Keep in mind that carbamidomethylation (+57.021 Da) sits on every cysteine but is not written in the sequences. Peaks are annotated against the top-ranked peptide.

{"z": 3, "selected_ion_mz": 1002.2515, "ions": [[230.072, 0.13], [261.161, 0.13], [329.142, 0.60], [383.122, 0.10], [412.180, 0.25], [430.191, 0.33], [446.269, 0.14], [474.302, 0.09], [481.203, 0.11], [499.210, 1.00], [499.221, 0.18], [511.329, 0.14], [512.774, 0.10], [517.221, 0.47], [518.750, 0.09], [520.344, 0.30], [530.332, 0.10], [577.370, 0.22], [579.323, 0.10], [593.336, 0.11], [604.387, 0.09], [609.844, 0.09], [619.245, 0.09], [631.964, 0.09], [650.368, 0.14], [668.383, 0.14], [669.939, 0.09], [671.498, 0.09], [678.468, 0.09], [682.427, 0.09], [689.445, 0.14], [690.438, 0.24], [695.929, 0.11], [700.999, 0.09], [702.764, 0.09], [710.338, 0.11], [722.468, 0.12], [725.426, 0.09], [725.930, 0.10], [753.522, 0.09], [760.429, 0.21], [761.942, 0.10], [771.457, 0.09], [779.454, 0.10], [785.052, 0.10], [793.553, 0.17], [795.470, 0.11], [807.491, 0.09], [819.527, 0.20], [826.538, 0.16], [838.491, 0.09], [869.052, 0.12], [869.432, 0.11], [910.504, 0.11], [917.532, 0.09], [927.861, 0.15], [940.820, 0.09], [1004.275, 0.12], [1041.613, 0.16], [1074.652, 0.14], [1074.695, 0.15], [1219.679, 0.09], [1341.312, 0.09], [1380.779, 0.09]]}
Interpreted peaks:
520.344,y4
577.370,y5 +G
1041.613,y9
230.072,b2 +DN
329.142,b3 +V
430.191,b4 +T
517.221,b5 +S
1380.779,b26++
412.180,b4-H2O
499.210,b5-H2O
710.338,b7-NH3
446.269,internal-FLGK
Matches:
  DNVTSPLPSLLVVIAAIFIGFFLGKFIL (very likely)
Mods: none; Chemical formula: C149H234N30O35; Calculated monoisotopic mass: 3003.7453 Da; Share of listed intensity explained: 39%; Cleavages seen: 8 of 27; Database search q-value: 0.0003; Protein match: Vesicle-associated membrane protein-associated protein A (Vapa, Q9Z270); Protein's organism: Rattus norvegicus; Neutral mass: 3003.733 Da

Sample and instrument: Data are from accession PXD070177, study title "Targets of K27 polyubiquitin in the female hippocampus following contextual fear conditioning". The biological material was derived from Rattus norvegicus. The sample: strain: Sprague-Dawley; material: dorsal hippocampus CA1; extract: K27 polyubiquitin immunoprecipitation; sex: female. Digestion protease: trypsin. Measured on Bruker Daltonics timsTOF series.